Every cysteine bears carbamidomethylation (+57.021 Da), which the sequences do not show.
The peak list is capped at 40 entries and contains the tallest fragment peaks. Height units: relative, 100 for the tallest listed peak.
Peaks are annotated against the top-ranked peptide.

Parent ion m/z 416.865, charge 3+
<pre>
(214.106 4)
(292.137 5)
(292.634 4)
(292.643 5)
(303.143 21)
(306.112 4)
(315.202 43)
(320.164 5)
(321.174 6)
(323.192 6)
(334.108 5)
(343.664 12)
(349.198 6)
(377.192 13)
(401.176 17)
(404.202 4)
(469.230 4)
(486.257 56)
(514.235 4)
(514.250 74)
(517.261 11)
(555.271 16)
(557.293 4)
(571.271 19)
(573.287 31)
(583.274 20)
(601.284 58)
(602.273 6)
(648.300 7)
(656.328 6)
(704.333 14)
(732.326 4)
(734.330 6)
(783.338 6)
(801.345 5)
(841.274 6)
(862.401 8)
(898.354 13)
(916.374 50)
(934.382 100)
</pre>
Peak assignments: 292.137 b5-H2O++, 292.634 b5-NH3++, 303.143 b2-NH3+, 306.112 int(SMS), 315.202 y3+, 334.108 int(MSD), 349.198 a3+, 377.192 b3+, 401.176 b7-H2O++, 486.257 a4+, 514.250 b4+, 517.261 y5+, 573.287 a5+, 583.274 b5-H2O+, 601.284 b5+, 648.300 y6+, 704.333 a6+, 732.326 b6+, 801.345 b7-H2O+, 916.374 b8-H2O+, 934.382 b8+
First choice: YRGHSMSDPAK
Assignment confidence: 99%
Modified residues: none
Elemental formula: C52H81N17O17S
Calculated monoisotopic mass: 1247.5717 Da
Explained intensity: 80%
Bond coverage: 5 of 10
Taxon: Caulobacter vibrioides
Precursor neutral mass: 1247.573 Da
Order not shown by the fragments: Y1-G3, S7-D8, P9-K11

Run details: The biological material was derived from Caulobacter vibrioides NA1000. Sample details: strain: NA1000; material: whole cells. Enzymatic digestion was performed using trypsin. Data were collected on timsTOF Pro.